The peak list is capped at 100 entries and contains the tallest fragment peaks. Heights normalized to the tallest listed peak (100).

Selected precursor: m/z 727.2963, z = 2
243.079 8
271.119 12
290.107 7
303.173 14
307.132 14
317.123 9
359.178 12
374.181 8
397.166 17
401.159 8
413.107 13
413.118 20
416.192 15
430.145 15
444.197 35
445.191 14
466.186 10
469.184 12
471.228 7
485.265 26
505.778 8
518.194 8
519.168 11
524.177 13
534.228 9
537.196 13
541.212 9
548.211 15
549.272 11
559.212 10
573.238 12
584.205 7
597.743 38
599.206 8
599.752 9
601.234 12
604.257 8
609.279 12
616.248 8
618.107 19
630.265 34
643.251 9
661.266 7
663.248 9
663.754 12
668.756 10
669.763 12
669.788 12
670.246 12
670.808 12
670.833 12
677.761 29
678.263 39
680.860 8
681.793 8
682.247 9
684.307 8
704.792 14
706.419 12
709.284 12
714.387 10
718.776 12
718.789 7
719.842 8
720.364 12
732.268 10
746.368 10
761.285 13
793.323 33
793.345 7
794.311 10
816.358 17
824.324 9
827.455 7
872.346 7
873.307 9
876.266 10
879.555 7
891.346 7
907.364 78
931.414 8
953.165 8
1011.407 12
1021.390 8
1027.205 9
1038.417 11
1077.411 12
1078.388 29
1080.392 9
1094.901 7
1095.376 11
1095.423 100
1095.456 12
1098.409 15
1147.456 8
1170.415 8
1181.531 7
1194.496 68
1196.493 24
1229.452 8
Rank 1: VC(cam)VGMNYADHC(cam)K
Reliability: 99%
Runners-up: none close
Calculated monoisotopic mass: 1452.5948 Da
Intensity explained: 45%
Backbone bonds with an ion: 9 of 11
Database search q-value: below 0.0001
Measured neutral mass: 1452.578 Da
Residues the ladder does not order: A8-D9, C11-K12
Labelled peaks: 317.123 -> internal-C(cam)VG, 359.178 -> b3, 397.166 -> y6++, 413.118 -> internal-DHC(cam), 416.192 -> b4, 444.197 -> y3, 541.212 -> y4-H2O, 548.211 -> y9++, 597.743 -> y10++, 630.265 -> y5, 643.251 -> b6-H2O, 661.266 -> b6, 668.756 -> y11-H2O++, 677.761 -> y11++, 678.263 -> y11++ M+1, 718.789 -> precursor-NH3++, 793.323 -> y6, 824.324 -> b7, 907.364 -> y7, 1021.390 -> y8-NH3, 1038.417 -> y8, 1077.411 -> y9-H2O, 1078.388 -> y9-NH3, 1095.423 -> y9, 1147.456 -> b10, 1194.496 -> y10

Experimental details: The digest was prepared with trypsin. Mass spectrometer used: timsTOF Pro.